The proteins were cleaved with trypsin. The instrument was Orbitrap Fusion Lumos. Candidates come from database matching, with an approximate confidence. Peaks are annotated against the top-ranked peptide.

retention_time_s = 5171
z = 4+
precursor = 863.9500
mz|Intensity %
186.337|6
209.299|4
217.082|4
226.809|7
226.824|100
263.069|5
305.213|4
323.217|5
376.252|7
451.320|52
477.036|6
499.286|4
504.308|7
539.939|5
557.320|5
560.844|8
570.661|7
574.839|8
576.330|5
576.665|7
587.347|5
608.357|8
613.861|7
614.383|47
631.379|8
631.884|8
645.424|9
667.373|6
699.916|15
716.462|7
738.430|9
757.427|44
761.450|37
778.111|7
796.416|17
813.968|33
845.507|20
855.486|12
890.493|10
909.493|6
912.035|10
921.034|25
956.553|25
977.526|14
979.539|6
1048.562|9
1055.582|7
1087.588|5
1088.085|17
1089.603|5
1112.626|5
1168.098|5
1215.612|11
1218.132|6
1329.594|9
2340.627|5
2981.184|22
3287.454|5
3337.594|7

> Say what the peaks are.
451.320 = y1, 614.383 = y2, 761.450 = y3, 890.493 = y4, 977.526 = y5, 1048.562 = y6, 376.252 = b1, 504.308 = b3, 667.373 = b4, 796.416 = b5, 909.493 = b6, 699.916 = b8^2, 757.427 = b9^2, 813.968 = b10^2, 921.034 = b12^2, 956.553 = b13^2, 1087.588 = b15^2, 855.486 = b11-H2O^2, 912.035 = b12-H2O^2, 217.082 = int(SE), 263.069 = int(M(+15.99)D), 305.213 = tag ion

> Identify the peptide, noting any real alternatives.
(+304.21)-AAGYELGK(+304.21)DITLAM(+15.99)DC(+57.02)AASEFYK(+304.21), probability 99%

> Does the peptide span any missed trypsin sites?
The sequence shows 1: after K8.

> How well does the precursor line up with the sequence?
The deviation from the calculated m/z of 863.9529 is -3.4 ppm.